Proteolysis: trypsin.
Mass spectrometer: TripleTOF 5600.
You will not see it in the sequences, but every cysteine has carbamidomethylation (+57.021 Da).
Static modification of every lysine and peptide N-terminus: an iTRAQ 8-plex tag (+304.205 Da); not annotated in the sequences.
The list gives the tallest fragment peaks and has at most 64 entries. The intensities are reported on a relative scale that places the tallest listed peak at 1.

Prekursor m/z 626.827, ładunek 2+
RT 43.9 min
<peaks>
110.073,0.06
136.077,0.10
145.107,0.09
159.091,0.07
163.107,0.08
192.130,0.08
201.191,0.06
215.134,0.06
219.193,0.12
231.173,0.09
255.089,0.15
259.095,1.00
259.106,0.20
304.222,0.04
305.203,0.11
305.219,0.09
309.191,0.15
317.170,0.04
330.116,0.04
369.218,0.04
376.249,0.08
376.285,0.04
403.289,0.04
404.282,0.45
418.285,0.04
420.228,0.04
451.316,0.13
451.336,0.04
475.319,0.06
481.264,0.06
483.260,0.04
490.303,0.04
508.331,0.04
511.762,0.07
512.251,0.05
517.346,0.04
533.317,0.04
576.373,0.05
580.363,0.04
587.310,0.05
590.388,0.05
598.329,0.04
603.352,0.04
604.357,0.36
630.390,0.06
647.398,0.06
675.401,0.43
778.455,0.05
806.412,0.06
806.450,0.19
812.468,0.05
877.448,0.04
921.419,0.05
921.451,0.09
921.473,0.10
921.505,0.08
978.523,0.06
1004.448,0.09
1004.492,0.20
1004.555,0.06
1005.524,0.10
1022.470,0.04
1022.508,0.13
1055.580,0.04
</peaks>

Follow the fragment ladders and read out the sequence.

The precursor at m/z 626.827, charge 2+, has a neutral mass of 1251.639 Da.

b ladder as read from the N-terminus, with a proton (1.007) as the base:
b1 404.282: +403.275 = V with the terminal +304.21
b2 475.319: +71.037 = A
b3 604.357: +129.038 = E
b4 675.401: +71.044 = A
b5 806.450: +131.049 = M
b6 921.473: +115.023 = D
b7 1022.508: +101.035 = T
MH+ minus water minus the last b ion: 212.13 = a gap, left open

Together the steps give VAEAMDT{212.13}, with each open stretch written as its mass.

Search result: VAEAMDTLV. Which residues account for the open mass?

- LV: calculated 212.152, observed 212.13
Whole peptide: calculated 1251.669 Da, measured 1251.639.

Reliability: confident, 99%
Annotation: y2 at 231.173, a1 at 376.285, b1 at 404.282, b2 at 475.319, a3 at 576.373, b3 at 604.357, b4 at 675.401, b5 at 806.450, b6 at 921.473, b7-H2O at 1004.492, b7 at 1022.508